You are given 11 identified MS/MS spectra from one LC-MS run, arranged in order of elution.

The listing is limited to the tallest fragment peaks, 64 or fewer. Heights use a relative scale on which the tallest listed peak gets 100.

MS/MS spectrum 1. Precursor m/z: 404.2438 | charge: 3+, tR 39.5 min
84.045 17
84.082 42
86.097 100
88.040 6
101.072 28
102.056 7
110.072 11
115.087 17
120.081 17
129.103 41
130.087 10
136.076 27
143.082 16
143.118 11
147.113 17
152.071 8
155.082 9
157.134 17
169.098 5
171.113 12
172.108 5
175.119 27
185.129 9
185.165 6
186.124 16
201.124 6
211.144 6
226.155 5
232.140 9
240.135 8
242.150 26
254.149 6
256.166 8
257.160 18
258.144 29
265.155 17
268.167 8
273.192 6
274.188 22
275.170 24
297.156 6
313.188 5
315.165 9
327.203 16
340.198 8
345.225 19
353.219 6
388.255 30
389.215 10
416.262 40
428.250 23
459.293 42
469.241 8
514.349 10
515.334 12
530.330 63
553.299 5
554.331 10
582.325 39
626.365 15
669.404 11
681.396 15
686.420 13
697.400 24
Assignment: GKELPGVAALQK
Chance of being right: 99%
Bond coverage: 10 of 11
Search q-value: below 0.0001
Peaks accounted for:
84.045 imm E-H2O
84.082 imm K-NH3
86.097 imm L/I
101.072 imm Q
102.056 imm E
115.087 int(AA-CO)
129.103 y1-H2O+
130.087 y1-NH3+
143.082 int(AA)
143.118 int(VA-CO)
147.113 y1+
155.082 int(PG)
157.134 int(AL-CO)
169.098 b2-NH3+
171.113 int(VA)
185.129 int(AL)
186.124 b2+
211.144 int(LP)
242.150 int(LQ)
254.149 b5-H2O++
256.166 int(AAL)
257.160 y2-H2O+
258.144 y2-NH3+
268.167 int(LPG)
275.170 y2+
297.156 b3-H2O+
313.188 int(ALQ)
315.165 b3+
388.255 y3+
428.250 b4+
459.293 y4+
530.330 y5+
554.331 a6+
582.325 b6+
681.396 b7+
686.420 y7+

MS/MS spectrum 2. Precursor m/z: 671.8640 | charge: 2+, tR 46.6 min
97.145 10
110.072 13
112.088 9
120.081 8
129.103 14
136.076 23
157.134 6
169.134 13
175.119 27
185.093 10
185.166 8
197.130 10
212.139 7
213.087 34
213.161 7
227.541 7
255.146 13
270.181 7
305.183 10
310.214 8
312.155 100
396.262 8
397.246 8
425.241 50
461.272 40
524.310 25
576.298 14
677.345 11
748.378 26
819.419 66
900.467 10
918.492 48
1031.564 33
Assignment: DPVLVAATDGVGTK
Chance of being right: 99%
Bond coverage: 9 of 13
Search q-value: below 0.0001
Peaks accounted for:
129.103 y1-H2O+
169.134 int(PV-CO)
185.093 a2+
185.166 int(VL-CO)
197.130 int(PV)
213.087 b2+
213.161 int(VL)
305.183 y3+
310.214 int(PVL)
312.155 b3+
397.246 a4+
425.241 b4+
461.272 y5+
524.310 b5+
576.298 y6+
677.345 y7+
748.378 y8+
819.419 y9+
900.467 y10-H2O+
918.492 y10+
1031.564 y11+

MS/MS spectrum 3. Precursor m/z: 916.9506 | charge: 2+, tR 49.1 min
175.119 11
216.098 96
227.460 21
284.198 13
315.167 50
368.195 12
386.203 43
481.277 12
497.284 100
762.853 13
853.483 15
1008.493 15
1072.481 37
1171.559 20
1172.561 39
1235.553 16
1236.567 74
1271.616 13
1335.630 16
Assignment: SQVALVYGQM(+15.99)NEPPGAR
Chance of being right: 90%
Bond coverage: 7 of 16
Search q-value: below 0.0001
Peaks accounted for:
175.119 y1+
216.098 b2+
284.198 int(VAL)
315.167 b3+
368.195 b4-H2O+
386.203 b4+
481.277 b5-H2O+
497.284 y5+
1008.493 y10-CH4SO+
1072.481 y10+
1171.559 y11-CH4SO+
1235.553 y11+

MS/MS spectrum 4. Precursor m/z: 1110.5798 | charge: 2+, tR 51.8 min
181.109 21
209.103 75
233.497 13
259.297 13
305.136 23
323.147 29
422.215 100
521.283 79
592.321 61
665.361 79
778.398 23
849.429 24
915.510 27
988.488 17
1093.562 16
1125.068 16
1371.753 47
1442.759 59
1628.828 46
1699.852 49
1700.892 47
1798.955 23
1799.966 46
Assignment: HANVVAGEAGGITQHIGAYQVK
Chance of being right: 90%
Bond coverage: 9 of 21
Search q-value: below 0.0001
Peaks accounted for:
181.109 a2+
209.103 b2+
305.136 b3-H2O+
323.147 b3+
422.215 b4+
521.283 b5+
592.321 b6+
665.361 y6+
778.398 b8+
849.429 b9+
915.510 y8+
1371.753 y13+
1442.759 y14+
1628.828 y16+
1699.852 y17+
1798.955 y18+
1799.966 y18+ iso1

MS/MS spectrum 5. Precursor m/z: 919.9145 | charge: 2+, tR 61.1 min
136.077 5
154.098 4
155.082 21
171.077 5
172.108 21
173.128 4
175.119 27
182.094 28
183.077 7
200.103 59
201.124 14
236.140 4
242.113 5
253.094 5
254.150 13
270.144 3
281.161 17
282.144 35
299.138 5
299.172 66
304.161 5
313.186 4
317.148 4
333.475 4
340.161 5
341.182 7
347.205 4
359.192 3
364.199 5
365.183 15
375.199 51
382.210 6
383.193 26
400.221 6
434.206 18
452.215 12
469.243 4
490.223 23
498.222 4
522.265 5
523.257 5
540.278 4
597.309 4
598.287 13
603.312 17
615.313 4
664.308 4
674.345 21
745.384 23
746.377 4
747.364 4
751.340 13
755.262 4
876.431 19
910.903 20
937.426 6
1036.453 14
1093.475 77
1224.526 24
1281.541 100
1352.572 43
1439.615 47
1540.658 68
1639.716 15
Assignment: QAVTSAGMGC(+57.02)MAALDAER
Chance of being right: 99%
Bond coverage: 16 of 17
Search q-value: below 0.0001
Peaks accounted for:
172.108 a2+
173.128 int(VT-CO)
175.119 y1+
182.094 b2-H2O+
183.077 b2-NH3+
200.103 b2+
201.124 int(VT)
281.161 b3-H2O+
282.144 b3-NH3+
299.172 b3+
304.161 y2+
317.148 int(TSAG)
359.192 int(AVTS)
375.199 y3+
382.210 b4-H2O+
383.193 b4-NH3+
400.221 b4+
469.243 b5-H2O+
490.223 y4+
540.278 b6-H2O+
597.309 b7-H2O+
598.287 b7-NH3+
603.312 y5+
615.313 b7+
674.345 y6+
745.384 y7+
876.431 y8+
910.903 precursor-H2O++
1036.453 y9+
1093.475 y10+
1224.526 y11+
1281.541 y12+
1352.572 y13+
1439.615 y14+
1540.658 y15+
1639.716 y16+

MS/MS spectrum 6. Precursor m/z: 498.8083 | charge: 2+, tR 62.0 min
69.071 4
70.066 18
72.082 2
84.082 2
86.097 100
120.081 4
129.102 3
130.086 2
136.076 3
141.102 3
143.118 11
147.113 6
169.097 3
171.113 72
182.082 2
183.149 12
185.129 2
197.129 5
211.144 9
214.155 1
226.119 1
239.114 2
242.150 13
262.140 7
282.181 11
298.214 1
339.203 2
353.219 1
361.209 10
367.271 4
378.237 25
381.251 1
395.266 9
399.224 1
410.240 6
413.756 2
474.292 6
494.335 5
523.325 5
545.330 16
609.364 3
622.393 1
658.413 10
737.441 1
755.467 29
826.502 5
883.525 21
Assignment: IGAPLAIVDK
Chance of being right: 99%
Bond coverage: 9 of 9
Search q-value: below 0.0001
Peaks accounted for:
70.066 imm P
72.082 imm V
84.082 imm K-NH3
86.097 imm L/I
129.102 y1-H2O+
130.086 y1-NH3+
141.102 int(AP-CO)
143.118 a2+
147.113 y1+
169.097 int(AP)
171.113 b2+
183.149 int(PL-CO)
185.129 int(LA)
211.144 int(PL)
214.155 a3+
226.119 int(GAP)
242.150 b3+
262.140 y2+
282.181 int(APL)
298.214 int(LAI)
339.203 b4+
353.219 int(APLA)
361.209 y3+
378.237 y7++
395.266 int(PLAI)
399.224 int(AIVD)
413.756 y8++
474.292 y4+
494.335 int(PLAIV)
523.325 b6+
545.330 y5+
609.364 int(PLAIVD)
658.413 y6+
755.467 y7+
826.502 y8+
883.525 y9+

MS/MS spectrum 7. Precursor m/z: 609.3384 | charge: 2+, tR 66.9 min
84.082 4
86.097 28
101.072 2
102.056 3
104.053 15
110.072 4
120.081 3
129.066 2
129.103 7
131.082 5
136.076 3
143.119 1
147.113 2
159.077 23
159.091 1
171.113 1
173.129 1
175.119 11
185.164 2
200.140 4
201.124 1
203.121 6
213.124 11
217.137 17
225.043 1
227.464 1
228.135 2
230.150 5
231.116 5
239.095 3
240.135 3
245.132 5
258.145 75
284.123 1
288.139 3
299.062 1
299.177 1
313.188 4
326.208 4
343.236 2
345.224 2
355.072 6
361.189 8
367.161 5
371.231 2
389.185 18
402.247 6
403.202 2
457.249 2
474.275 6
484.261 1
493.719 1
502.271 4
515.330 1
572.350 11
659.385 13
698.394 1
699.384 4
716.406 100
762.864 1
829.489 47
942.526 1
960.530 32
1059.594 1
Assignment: TGVMIGSGIGGLR
Chance of being right: 99%
Bond coverage: 10 of 12
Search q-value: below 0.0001
Peaks accounted for:
86.097 imm L/I
104.053 imm M
131.082 a2+
143.119 int(IG-CO)
159.077 b2+
171.113 int(IG)
175.119 y1+
203.121 int(VM-CO)
217.137 int(MI-CO)
228.135 int(GIG)
230.150 a3+
231.116 int(VM)
240.135 b3-H2O+
245.132 int(MI)
258.145 b3+
288.139 int(GVM)
345.224 y3+
361.189 a4+
389.185 b4+
402.247 y4+
474.275 a5+
484.261 b5-H2O+
502.271 b5+
515.330 y5+
572.350 y6+
659.385 y7+
698.394 y8-H2O+
699.384 y8-NH3+
716.406 y8+
829.489 y9+
942.526 y10-H2O+
960.530 y10+
1059.594 y11+

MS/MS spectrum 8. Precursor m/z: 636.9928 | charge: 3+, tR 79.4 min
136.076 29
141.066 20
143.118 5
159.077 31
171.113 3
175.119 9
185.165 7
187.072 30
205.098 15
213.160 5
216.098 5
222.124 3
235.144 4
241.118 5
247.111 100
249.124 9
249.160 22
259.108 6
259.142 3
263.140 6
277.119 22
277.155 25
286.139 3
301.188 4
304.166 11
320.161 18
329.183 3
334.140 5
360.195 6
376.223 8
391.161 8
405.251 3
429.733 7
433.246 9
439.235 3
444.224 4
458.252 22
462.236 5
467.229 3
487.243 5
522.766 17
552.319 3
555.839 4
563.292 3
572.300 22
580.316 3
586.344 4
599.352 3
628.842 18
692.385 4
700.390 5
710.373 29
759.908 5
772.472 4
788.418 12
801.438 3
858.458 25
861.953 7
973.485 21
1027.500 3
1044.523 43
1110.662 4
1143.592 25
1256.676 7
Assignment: GEFGVYLVADGTNKPWR
Chance of being right: 99%
Bond coverage: 14 of 16
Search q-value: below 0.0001
Peaks accounted for:
136.076 imm Y
143.118 int(VA-CO)
159.077 a2+
171.113 int(VA)
175.119 y1+
185.165 int(LV-CO)
187.072 b2+
205.098 int(FG)
213.160 int(LV)
216.098 int(TN)
235.144 int(VY-CO)
249.124 int(EF-CO)
249.160 int(YL-CO)
259.108 int(EF-H2O)
263.140 int(VY)
277.119 int(EF)
277.155 int(YL)
286.139 int(VAD)
304.166 int(FGV)
320.161 int(GVY)
334.140 b3+
376.223 int(VYL)
391.161 b4+
429.733 y7++
433.246 int(GVYL)
458.252 y3+
467.229 int(FGVY)
487.243 y8++
522.766 y9++
563.292 y10-H2O++
572.300 y10++
586.344 y4+
628.842 y11++
700.390 y5+
710.373 y12++
759.908 y13++
788.418 y14++
801.438 y6+
858.458 y7+
861.953 y15++
973.485 y8+
1027.500 y9-NH3+
1044.523 y9+
1143.592 y10+
1256.676 y11+

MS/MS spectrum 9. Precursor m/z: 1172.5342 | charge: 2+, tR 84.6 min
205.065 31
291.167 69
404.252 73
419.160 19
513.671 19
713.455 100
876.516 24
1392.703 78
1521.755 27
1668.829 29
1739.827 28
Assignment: GM(+15.99)VDGEAFEGGSAEDYPLVLGSK
Chance of being right: 90%
Bond coverage: 9 of 22
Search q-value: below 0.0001
Peaks accounted for:
205.065 b2+
291.167 y3+
404.252 y4+
419.160 b4+
713.455 y7+
876.516 y8+
1392.703 y14+
1521.755 y15+
1668.829 y16+

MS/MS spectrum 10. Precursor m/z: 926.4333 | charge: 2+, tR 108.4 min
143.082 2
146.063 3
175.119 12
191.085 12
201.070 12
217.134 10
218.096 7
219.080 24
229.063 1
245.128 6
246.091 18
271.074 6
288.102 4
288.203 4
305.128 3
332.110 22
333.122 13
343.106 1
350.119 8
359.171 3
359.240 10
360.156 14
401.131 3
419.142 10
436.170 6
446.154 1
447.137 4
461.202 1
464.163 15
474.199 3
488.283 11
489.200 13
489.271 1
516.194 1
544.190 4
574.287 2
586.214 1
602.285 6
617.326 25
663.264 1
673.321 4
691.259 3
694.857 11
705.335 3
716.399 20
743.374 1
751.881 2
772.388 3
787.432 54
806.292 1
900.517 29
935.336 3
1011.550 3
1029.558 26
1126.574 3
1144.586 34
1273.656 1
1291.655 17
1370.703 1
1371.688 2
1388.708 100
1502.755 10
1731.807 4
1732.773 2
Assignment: MSMNPFDEIAVEEAIR
Chance of being right: 99%
Bond coverage: 14 of 15
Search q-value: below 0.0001
Peaks accounted for:
175.119 y1+
191.085 a2+
201.070 b2-H2O+
217.134 int(PF-CO)
218.096 int(MN-CO)
219.080 b2+
245.128 int(PF)
246.091 int(MN)
288.203 y2+
332.110 b3-H2O+
333.122 int(SMN)
350.119 b3+
359.171 int(NPF)
359.240 y3+
360.156 int(PFD)
436.170 a4+
446.154 b4-H2O+
447.137 b4-NH3+
464.163 b4+
474.199 int(NPFD)
488.283 y4+
489.200 int(PFDE)
544.190 b5-NH3+
602.285 int(PFDEI)
617.326 y5+
673.321 int(PFDEIA)
691.259 b6-NH3+
694.857 y12++
716.399 y6+
751.881 y13++
787.432 y7+
806.292 b7-NH3+
900.517 y8+
935.336 b8-NH3+
1011.550 y9-H2O+
1029.558 y9+
1126.574 y10-H2O+
1144.586 y10+
1291.655 y11+
1370.703 y12-H2O+
1371.688 y12-NH3+
1388.708 y12+
1502.755 y13+

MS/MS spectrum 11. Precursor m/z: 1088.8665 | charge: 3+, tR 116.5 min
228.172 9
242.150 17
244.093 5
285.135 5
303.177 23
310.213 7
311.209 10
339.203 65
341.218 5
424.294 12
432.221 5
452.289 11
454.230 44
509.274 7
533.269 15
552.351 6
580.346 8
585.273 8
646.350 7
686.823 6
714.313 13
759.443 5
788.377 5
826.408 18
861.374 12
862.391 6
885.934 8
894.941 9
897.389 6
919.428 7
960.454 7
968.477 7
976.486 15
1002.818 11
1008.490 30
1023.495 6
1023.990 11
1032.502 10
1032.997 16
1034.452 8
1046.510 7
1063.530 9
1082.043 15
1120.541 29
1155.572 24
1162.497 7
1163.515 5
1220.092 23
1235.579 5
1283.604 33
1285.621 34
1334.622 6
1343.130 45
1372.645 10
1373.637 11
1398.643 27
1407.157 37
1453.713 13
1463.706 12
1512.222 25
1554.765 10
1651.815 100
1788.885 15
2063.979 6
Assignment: AGLPLQDMEFVQFHPTGIYGSGC(+57.02)LITEGAR
Chance of being right: 99%
Bond coverage: 23 of 29
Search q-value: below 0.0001
Peaks accounted for:
242.150 b3+
244.093 int(QD)
285.135 int(FH)
303.177 y3+
311.209 a4+
339.203 b4+
424.294 a5+
432.221 y4+
452.289 b5+
454.230 int(PLQD)
533.269 y5+
552.351 a6+
580.346 b6+
585.273 int(PLQDM)
646.350 y6+
714.313 int(PLQDME)
759.443 y7+
826.408 b8+
885.934 y17-H2O++
894.941 y17++
968.477 y18++
976.486 y9+
1008.490 y27+++
1023.495 y19-H2O++
1023.990 y19-NH3++
1032.502 y19++
1032.997 y19++ iso1
1063.530 y10+
1082.043 y20++
1120.541 y11+
1155.572 y21++
1220.092 y22++
1283.604 y12+
1285.621 y23++
1334.622 y24-NH3++
1343.130 y24++
1398.643 y25-NH3++
1407.157 y25++
1453.713 y14+
1463.706 y26++
1512.222 y27++
1554.765 y15+
1651.815 y16+
1788.885 y17+
2063.979 y19+

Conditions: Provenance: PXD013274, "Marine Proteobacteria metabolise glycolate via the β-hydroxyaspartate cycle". The sample was sourced from Paracoccus denitrificans PD1222. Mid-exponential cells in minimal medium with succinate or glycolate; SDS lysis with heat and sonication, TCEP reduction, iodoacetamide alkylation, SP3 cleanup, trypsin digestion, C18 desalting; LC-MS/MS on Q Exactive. Sample conditions: strain: PD1222; material: cells; time: mid-exponential phase; extract: SDS lysate, tryptic peptides (SP3). The peptides come from proteins digested with trypsin. The measurements were made on Q Exactive.